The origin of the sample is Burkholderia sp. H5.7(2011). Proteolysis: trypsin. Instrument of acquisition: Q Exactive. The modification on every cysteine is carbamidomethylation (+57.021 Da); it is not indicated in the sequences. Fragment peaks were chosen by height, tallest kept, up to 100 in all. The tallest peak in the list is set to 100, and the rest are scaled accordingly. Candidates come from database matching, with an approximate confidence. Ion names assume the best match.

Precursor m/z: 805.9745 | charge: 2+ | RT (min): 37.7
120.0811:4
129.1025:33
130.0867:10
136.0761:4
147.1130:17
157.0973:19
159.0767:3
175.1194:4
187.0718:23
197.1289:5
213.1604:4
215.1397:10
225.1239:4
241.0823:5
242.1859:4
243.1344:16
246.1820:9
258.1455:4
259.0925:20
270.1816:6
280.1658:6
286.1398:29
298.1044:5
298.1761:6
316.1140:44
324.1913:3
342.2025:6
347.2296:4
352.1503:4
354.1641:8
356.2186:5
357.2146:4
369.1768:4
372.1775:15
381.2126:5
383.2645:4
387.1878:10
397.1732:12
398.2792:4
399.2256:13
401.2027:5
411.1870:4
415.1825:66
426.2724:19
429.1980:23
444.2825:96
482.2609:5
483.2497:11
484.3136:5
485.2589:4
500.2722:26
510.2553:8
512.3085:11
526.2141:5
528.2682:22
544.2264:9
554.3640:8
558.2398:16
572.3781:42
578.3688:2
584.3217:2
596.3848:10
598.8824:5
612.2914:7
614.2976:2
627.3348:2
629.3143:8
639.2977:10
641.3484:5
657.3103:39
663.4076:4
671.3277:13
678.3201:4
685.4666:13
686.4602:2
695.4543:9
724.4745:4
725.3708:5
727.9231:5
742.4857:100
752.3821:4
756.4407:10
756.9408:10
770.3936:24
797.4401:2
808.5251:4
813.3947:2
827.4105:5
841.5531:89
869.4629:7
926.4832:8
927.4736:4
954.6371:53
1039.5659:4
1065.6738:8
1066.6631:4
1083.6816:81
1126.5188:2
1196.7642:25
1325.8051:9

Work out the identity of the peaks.
y1 147.11
y2 246.18
y3 347.23
y4 444.28
y5 572.38
y6 685.47
y7 742.49
y8 841.55
y9 954.64
y10 1083.68
y11 1196.76
y11++ 598.88
y12 1325.81
y12++ 663.41
y13++ 727.92
y14++ 756.44
b2 157.10
b3 286.14
b4 415.18
b5 528.27
b6 657.31
b7 770.39
b8 869.46
b9 926.48
b10 1039.57
y1-NH3 130.09
y4-H2O 426.27
y5-H2O 554.36
y7-H2O 724.47
y10-H2O 1065.67
b4-H2O 397.17
b5-H2O 510.26
b6-H2O 639.30
b7-H2O 752.38
a2 129.10
a3 258.15
a4 387.19
a5 500.27
a6 629.31
int GE-CO 159.08
int GE 187.07
int IV 213.16
int EI-CO 215.14
int EI-H2O 225.12
int EE-H2O 241.08
int IK 242.19
int EI 243.13
int EE 259.09
int IVG 270.18
int PTV-H2O 280.17
int GEE-H2O 298.10
int PTV 298.18
int GEE 316.11
int EIV-H2O 324.19
int EIV 342.20
int EEI-H2O 354.16
int IEI 356.22
int EEI 372.18
int IVGI 383.26
int VGIK 398.28
int EIVG 399.23
int GEEI 429.20
int EIEI 485.26
y14++ 13C 756.94

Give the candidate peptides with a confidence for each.
VGEEIEIVGIKPTVK
Probability correct: 99%